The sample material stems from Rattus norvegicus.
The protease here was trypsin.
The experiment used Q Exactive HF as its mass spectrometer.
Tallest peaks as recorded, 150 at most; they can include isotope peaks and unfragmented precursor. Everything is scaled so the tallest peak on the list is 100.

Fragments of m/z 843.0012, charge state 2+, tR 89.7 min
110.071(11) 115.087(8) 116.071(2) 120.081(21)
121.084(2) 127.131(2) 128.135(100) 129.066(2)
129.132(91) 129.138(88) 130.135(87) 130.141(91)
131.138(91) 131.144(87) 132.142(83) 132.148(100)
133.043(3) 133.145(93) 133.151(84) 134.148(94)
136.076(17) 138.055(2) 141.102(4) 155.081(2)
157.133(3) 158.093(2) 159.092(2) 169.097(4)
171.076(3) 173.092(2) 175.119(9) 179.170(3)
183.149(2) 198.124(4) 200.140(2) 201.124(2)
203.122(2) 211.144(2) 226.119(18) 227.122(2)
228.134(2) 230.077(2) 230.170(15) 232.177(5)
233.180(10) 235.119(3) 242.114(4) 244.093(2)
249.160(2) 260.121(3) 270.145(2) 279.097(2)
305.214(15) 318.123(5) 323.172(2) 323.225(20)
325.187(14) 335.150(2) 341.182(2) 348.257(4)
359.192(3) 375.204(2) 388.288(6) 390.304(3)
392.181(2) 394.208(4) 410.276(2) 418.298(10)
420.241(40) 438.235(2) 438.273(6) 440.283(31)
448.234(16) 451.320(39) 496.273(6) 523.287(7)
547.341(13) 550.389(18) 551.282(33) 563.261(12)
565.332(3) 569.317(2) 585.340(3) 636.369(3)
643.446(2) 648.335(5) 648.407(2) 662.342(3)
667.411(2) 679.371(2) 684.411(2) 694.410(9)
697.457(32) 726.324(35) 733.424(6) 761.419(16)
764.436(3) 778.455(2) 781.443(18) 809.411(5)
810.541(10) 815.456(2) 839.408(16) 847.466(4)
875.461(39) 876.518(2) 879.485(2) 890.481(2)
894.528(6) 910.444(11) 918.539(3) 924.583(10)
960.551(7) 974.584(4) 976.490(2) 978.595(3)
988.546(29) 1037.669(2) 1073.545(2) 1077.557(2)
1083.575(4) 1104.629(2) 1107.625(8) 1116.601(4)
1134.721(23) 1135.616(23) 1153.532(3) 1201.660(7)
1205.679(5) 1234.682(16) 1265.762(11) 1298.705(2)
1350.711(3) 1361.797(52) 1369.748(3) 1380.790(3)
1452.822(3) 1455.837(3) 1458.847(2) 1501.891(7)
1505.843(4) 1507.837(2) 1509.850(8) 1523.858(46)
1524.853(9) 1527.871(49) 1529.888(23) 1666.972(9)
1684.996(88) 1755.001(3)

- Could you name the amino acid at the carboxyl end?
  Lysine, written K.

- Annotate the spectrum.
  reporter: 132.148
reporter: 128.135
reporter: 134.148
reporter: 133.145
reporter: 129.132
reporter: 130.141
reporter: 131.138
reporter: 129.138
p: 1684.996
reporter: 130.135
reporter: 131.144
reporter: 133.151
reporter: 132.142
b1: 420.241
b5: 875.461
y1: 451.320
b2: 551.282
y3: 697.457
b6: 988.546
y7: 1134.721
b7: 1135.616
imm. F: 120.081
y2: 550.389
b8: 1234.682
b4: 761.419
intact tag: 305.214
internal PLN: 325.187
y8: 1265.762
y5: 924.583
y4: 810.541
a7: 1107.625
a2: 523.287
a6: 960.551
a4: 733.424
internal PLNI: 438.273
b3: 648.335
a5: 847.466
internal PLNIF: 585.340
y6: 1037.669
internal PLNIFV: 684.411
reporter: 127.131
internal NIF: 375.204
imm. F+i: 121.084

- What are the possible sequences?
  (+304.21)-DMPLNIFVK(+304.21)
Probability: 99%

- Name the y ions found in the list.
  y1, y2, y3, y4, y5, y6, y7 and y8.

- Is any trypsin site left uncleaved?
  Missed sites: 0.